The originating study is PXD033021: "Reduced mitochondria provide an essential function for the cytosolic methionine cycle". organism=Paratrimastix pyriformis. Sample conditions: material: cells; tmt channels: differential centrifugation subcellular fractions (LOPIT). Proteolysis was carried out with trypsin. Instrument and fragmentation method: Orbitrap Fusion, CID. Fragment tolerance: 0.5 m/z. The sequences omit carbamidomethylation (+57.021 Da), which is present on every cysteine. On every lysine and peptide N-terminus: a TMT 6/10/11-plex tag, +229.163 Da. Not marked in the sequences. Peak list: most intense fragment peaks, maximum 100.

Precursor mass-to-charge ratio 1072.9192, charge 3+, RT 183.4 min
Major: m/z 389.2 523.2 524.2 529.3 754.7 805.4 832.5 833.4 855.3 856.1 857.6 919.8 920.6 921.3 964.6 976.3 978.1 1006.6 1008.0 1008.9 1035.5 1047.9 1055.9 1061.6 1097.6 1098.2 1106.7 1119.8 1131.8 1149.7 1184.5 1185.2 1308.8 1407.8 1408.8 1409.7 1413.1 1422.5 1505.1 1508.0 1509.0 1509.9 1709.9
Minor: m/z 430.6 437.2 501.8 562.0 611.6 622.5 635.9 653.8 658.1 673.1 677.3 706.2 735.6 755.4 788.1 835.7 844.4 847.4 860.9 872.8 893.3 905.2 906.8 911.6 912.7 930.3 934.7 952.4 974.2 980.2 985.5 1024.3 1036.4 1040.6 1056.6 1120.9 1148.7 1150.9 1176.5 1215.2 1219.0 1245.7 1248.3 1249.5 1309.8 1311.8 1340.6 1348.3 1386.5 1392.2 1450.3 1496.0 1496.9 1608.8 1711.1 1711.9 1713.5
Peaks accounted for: 523.2 = y2, 529.3 = b3, 622.5 = y3, 735.6 = y4, 754.7 = y11 2+, 755.4 = b5-H2O, 805.4 = y12 2+ or b12 2+, 832.5 = y5, 920.6 = b6, 985.5 = b15 2+, 1006.6 = y7, 1035.5 = b7 or y16 2+, 1119.8 = y8, 1120.9 = y8 isotope, 1148.7 = b8, 1308.8 = b9, 1309.8 = b9 isotope, 1407.8 = b10, 1508.0 = y11, 1509.0 = y11 isotope, 1608.8 = b12 or y12, 1709.9 = b13, 1711.1 = b13 isotope
Candidate: VSLPFFDICVSNTPYQISSPLVFK
Confidence in the match: firm
Not ruled out: nothing close
Mods: only the fixed ones
Formula: C146[13C]8H236N30[15N]2O40S
Mass error: +0.4 ppm
Explained intensity: 30%
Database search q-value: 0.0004
Protein's organism: Paratrimastix pyriformis
Neutral mass: 3215.736 Da